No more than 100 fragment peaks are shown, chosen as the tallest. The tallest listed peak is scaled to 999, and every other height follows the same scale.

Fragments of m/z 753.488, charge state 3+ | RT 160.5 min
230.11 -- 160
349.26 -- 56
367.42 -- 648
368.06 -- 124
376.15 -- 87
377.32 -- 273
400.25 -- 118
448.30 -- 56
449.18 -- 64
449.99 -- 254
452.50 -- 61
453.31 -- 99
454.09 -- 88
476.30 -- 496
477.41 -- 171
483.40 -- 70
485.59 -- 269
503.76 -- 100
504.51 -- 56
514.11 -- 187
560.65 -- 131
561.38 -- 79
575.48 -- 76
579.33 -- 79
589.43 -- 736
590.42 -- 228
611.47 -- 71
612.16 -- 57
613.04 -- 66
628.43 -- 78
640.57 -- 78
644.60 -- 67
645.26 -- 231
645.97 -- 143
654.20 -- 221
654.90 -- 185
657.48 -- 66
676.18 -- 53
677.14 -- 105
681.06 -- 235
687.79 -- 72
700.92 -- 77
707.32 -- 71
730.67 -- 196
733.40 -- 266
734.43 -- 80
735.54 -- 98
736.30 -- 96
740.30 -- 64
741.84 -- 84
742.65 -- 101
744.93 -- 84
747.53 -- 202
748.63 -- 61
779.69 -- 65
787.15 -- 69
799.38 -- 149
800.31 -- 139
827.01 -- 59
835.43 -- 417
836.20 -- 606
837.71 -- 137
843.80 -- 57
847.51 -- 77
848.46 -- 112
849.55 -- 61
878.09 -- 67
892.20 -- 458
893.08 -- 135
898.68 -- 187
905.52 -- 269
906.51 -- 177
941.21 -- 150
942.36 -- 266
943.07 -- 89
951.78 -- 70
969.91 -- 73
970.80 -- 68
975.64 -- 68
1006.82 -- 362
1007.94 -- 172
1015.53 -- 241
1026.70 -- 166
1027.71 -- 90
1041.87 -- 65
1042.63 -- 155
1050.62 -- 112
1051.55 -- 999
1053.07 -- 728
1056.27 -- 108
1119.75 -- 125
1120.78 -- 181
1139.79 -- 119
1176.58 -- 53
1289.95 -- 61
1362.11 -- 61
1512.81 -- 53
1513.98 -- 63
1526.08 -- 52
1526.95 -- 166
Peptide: [+229.1629]-FVLPLVAGLLTGDK[+229.1629]K[+229.1629]
Estimated confidence: high, 99%
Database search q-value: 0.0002; Protein match: 2-methoxy-6-polyprenyl-1,4-benzoquinol methylase, mitochondrial (PAPYR_10010, A0ABQ8U9K7); Residues: 244-258; Protein's organism: Paratrimastix pyriformis; Measured neutral mass: 2257.442 Da; Residues whose order the peaks leave open: none
Fragment annotation: 589.43 [b3], 367.42 [y2++], 476.30 [b2], 892.20 [y13++], 835.43 [y12++], 1006.82 [y5], 377.32 [b1], 905.52 [y4], 485.59 [b7++], 942.36 [b14++], 449.99 [b6++], 681.06 [y9++], 590.42 [b3 13C], 747.53 [prec-H2O+++], 730.67 [y10++], 514.11 [b8++], 898.68 [b6], 906.51 [y4 13C], 1007.94 [y5 13C], 477.41 [b2 13C], 1026.70 [b8], 1119.75 [y6], 1139.79 [b9], 848.46 [y3], 453.31 [y4++], 1027.71 [b8 13C], 787.15 [y11++], 849.55 [y3 13C], 1289.95 [y8], 448.30 [a2], 349.26 [a1], 1526.08 [b13]

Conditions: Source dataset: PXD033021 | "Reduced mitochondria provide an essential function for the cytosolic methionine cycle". The sample was sourced from Paratrimastix pyriformis. Conditions of this sample: material: cells; tmt channels: differential centrifugation subcellular fractions (LOPIT). Digestion enzyme: trypsin. Acquired on Orbitrap Fusion with CID. Expect fragment mass errors of up to 0.5 m/z.